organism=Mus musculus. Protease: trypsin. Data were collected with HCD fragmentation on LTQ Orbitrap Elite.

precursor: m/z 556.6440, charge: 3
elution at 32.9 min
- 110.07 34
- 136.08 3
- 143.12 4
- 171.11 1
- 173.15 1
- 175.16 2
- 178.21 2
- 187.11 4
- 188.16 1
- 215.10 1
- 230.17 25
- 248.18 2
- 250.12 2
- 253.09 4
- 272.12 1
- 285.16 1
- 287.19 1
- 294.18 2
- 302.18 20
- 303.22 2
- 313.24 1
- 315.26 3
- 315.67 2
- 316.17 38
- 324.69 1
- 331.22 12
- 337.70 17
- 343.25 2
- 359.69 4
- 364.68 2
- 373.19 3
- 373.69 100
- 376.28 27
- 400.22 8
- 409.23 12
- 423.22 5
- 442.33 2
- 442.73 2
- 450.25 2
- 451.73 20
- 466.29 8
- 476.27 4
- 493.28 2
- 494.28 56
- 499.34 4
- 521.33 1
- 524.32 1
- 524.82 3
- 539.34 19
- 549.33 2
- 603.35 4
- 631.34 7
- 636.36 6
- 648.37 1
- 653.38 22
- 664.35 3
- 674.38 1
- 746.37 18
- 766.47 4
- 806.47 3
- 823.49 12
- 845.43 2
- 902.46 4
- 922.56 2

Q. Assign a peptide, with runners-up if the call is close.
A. [TMT6plex]-TYHDVGLNYK[TMT6plex], probability 99%

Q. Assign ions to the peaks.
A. 376.28: y(1)+, 539.34: y(2)+, 653.38: y(3)+, 766.47: y(4)+, 823.49: y(5)+, 922.56: y(6)+, 331.22: b(1)+, 494.28: b(2)+, 631.34: b(3)+, 316.17: b(3)++, 746.37: b(4)+, 373.69: b(4)++, 845.43: b(5)+, 423.22: b(5)++, 902.46: b(6)+, 451.73: b(6)++, 521.33: y(2)-H2O+, 636.36: y(3)-NH3+, 806.47: y(5)-NH3+, 476.27: b(2)-H2O+, 364.68: b(4)-H2O++, 442.73: b(6)-H2O++, 303.22: a(1)+, 466.29: a(2)+, 603.35: a(3)+, 143.12: int(GL-CO), 171.11: int(GL), 187.11: int(DV-CO), 215.10: int(DV), 253.09: int(HD), 272.12: int(DVG), 285.16: int(GLN), 110.07: immonium H, 136.08: immonium Y, 230.17: tag ion

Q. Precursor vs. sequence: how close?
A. The m/z calculates to 556.6434, so the error is +1.0 ppm.